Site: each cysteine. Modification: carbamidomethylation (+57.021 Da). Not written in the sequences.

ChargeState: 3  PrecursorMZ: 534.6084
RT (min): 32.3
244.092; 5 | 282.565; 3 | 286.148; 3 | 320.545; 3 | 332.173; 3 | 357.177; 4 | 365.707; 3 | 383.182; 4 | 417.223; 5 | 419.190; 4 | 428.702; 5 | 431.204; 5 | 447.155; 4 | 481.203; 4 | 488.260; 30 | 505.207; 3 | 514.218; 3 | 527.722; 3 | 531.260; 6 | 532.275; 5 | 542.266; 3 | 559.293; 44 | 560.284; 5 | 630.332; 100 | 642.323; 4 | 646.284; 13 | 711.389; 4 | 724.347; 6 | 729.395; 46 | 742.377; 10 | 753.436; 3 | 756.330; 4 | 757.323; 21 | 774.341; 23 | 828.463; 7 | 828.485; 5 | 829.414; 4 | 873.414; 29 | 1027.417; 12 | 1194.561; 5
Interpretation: MTGQLDQVVAAANQR, secure
Formula: C65H112N22O23S
Calculated mass: 1600.7991 Da
Error: +2.6 ppm
Intensity explained: 76%
Backbone bonds with an ion: 8 of 14
From protein: Chemoreceptor McpA (mcpA, Q00986)
Precursor neutral mass: 1600.803 Da
Peak annotations: 244.092 is int(DQ), 286.148 is y2-NH3, 357.177 is int(QLD), 417.223 is y3, 488.260 is y4, 531.260 is b5, 542.266 is y5-NH3, 559.293 is y5, 630.332 is y6, 646.284 is b6, 729.395 is y7, 756.330 is b7-H2O, 757.323 is b7-NH3, 774.341 is b7, 828.463 is y8, 873.414 is b8

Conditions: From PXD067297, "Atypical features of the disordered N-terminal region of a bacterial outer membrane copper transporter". Source organism: Caulobacter vibrioides NA1000. Digested with trypsin. Measurements were performed with timsTOF Pro as the instrument.